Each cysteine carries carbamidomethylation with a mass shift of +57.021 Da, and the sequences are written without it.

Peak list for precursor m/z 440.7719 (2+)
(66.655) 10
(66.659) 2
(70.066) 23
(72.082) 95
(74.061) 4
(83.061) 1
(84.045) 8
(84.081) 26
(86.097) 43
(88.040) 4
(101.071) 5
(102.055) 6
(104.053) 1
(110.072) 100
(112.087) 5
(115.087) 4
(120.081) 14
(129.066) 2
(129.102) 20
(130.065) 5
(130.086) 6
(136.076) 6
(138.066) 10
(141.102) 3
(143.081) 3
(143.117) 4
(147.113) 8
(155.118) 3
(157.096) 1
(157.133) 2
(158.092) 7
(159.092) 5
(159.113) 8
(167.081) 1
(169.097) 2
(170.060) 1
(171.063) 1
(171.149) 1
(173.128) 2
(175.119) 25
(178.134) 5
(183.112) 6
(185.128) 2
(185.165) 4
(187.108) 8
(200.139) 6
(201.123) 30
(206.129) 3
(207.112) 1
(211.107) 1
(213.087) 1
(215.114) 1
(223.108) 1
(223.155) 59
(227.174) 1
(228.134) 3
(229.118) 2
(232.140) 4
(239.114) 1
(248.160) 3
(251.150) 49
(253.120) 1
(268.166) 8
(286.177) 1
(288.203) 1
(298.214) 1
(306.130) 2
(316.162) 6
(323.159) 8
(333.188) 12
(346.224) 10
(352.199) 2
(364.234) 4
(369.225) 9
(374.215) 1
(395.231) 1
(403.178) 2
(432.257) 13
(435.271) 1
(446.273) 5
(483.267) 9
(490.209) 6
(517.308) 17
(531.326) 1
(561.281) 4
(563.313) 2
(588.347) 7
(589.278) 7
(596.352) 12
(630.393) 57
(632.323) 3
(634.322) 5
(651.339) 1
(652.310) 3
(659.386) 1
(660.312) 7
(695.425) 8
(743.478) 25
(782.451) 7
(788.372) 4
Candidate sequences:
1) HLLALSAR | 99%
Modifications: none | Theoretical neutral mass: 879.5290 Da | Matched intensity: 51% | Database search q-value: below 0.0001 | Species: Myxococcus xanthus | Residues whose order the peaks leave open: S6-A7
Identified fragments:
y1	175.119
y3	333.188
y4	446.273
y5	517.308
y6	630.393
y7	743.478
b2	251.150
b3	364.234
b4	435.271
y1-NH3	158.092
y3-NH3	316.162
b3-H2O	346.224
a2	223.155
precursor-NH3++	432.257
internal-LA-CO	157.133
internal-LS-CO	173.128
internal-LS-H2O	183.112
internal-LA	185.128
internal-LS	201.123
internal-LL	227.174
internal-LLA	298.214
immonium L/I	86.097
immonium H	110.072
immonium R-NH3	112.087

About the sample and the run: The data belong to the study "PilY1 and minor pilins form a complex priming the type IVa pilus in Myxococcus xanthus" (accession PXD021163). Sample organism: Myxococcus xanthus DK 1622. Sample details: strain: DK1622 derivative. Protease used: trypsin. Measured on Q Exactive.